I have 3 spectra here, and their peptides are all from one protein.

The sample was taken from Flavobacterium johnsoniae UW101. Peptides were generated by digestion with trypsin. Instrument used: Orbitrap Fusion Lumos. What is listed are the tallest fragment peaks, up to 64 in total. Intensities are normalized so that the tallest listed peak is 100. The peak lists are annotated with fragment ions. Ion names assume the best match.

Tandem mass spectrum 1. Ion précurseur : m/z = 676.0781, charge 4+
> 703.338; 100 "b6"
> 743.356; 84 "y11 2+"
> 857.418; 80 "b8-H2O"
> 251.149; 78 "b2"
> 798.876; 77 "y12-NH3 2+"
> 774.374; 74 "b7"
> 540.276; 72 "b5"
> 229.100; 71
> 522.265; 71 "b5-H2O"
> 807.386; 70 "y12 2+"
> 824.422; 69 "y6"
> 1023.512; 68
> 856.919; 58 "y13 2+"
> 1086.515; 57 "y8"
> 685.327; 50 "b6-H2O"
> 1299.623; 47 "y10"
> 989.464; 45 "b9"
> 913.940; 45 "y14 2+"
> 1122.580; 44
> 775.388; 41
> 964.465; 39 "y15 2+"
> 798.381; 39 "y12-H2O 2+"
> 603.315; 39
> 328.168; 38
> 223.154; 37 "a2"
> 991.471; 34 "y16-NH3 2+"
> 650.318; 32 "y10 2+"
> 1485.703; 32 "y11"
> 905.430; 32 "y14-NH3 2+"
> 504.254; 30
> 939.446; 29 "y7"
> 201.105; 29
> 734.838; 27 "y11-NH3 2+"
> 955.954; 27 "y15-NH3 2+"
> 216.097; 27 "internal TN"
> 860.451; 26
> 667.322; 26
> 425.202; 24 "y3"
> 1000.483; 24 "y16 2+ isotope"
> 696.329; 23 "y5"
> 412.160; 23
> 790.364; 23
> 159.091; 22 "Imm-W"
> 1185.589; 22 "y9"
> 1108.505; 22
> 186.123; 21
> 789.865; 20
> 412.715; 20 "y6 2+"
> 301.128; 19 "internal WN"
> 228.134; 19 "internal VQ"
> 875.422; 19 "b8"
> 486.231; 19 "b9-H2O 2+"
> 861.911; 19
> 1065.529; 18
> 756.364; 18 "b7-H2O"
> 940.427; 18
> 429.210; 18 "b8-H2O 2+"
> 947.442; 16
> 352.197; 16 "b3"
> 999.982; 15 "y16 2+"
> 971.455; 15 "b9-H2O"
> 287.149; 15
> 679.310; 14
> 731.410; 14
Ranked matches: {"HLTSTYATNVQWNVFDKRDYDK": "99%"}

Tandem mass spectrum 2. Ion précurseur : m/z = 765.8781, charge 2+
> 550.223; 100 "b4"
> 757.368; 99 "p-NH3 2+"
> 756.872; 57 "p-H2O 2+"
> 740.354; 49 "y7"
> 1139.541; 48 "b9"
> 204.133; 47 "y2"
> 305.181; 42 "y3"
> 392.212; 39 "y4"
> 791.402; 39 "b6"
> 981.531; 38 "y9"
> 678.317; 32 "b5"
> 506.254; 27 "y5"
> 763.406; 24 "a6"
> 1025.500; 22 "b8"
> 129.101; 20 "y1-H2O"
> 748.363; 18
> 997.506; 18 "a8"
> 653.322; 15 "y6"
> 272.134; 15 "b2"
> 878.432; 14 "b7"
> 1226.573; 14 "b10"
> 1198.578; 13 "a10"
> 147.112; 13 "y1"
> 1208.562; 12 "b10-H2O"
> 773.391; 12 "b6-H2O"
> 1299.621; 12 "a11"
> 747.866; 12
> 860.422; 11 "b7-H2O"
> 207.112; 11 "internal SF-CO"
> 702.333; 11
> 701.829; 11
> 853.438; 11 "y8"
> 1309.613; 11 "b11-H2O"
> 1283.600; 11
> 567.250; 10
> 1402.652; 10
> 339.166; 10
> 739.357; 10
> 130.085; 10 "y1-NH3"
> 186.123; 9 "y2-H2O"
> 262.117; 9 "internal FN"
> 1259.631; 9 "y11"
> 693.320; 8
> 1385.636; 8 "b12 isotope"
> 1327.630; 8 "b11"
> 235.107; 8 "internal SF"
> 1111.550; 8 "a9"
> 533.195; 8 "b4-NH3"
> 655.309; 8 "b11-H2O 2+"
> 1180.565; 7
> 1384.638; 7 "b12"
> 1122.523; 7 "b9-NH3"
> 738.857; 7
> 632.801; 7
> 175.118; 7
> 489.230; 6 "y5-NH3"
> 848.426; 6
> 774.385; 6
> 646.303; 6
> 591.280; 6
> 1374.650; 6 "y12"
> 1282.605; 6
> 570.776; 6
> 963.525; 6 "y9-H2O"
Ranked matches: {"RDYDKISFNSTGK": "99%"}

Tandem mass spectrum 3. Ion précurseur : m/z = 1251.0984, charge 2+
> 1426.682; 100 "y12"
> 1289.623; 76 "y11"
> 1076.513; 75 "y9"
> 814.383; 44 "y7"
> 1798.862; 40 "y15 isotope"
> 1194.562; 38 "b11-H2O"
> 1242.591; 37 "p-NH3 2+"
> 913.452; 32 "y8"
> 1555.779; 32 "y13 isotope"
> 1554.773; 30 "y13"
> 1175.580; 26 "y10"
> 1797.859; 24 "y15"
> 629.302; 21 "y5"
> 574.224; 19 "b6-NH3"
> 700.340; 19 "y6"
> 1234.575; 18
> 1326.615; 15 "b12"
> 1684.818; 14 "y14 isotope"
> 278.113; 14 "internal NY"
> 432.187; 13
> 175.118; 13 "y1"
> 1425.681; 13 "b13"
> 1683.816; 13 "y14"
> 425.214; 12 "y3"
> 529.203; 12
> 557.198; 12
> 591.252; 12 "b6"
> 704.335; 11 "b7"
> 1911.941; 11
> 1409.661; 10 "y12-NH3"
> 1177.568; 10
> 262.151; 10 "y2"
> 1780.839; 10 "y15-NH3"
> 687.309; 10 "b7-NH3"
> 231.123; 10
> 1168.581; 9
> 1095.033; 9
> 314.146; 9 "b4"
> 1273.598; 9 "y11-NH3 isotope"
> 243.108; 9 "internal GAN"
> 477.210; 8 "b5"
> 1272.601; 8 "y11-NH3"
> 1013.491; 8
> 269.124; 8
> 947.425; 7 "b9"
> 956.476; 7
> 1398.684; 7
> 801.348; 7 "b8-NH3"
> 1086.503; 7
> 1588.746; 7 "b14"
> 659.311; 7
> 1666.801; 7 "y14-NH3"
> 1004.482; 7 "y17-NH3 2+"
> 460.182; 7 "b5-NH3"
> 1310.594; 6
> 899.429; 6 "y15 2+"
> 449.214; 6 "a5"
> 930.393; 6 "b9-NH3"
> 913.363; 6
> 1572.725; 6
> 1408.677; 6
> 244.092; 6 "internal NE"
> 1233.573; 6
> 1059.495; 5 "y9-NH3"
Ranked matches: {"AGANYNINEKHNVYVNAGFYSR": "99%"}

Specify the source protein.
SusC-like TonB-dependent receptor (Fjoh_0736, A5FLZ8).

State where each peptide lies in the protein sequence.
HLTSTYATNVQWNVFDKRDYDK (546-567), RDYDKISFNSTGK (563-575), AGANYNINEKHNVYVNAGFYSR (634-655).

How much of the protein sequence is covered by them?
Of 942 residues, they cover 52 (6%).